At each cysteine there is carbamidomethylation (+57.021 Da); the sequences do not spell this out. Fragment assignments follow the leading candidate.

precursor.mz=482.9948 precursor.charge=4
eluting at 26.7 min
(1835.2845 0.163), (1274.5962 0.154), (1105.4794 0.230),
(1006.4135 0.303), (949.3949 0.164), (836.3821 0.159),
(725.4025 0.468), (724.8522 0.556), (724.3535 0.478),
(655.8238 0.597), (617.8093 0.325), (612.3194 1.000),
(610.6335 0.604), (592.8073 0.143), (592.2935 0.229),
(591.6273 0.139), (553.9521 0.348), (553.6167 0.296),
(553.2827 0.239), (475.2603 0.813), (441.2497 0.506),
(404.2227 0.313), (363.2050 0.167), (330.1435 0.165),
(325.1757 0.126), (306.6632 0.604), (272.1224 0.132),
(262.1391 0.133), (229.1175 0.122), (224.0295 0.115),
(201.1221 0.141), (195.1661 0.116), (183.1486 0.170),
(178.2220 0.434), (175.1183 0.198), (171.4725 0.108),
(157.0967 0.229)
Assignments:
y1: 175.1183
y4: 404.2227
y5: 475.2603
y6: 612.3194
y6++: 306.6632
y7: 725.4025
y7++: 363.2050
y9++: 441.2497
y14++: 655.8238
y15++: 724.3535
y17+++: 553.2827
y18+++: 591.6273
y19+++: 610.6335
b2: 157.0967
b3: 272.1224
b12: 1105.4794
y17+++ isotope: 553.6167
y17+++ 2nd isotope: 553.9521
y15++ isotope: 724.8522
Putative peptide: VGDPIHGADADGVLHAGTAR (very strong)
Theoretical neutral mass: 1927.9500 Da
Intensity explained: 71%
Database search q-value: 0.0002
Taxon: Mycolicibacterium smegmatis
Measured neutral mass: 1927.950 Da

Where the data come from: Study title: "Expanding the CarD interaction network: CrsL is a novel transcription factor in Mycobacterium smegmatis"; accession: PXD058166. Source species: Mycolicibacterium smegmatis. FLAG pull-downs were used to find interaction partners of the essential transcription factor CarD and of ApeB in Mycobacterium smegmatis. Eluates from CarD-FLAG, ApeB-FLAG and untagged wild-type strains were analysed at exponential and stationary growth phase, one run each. The sample: material: cells; genotype: wild type (untagged); time: stationary phase (24 h); medium: Middlebrook 7H9 with 0.2% glycerol and 0.05% Tween 80; extract: anti-FLAG immunoprecipitation eluate. The sample was digested using trypsin. Instrument used: Orbitrap Fusion Lumos. Fragmentation used: HCD.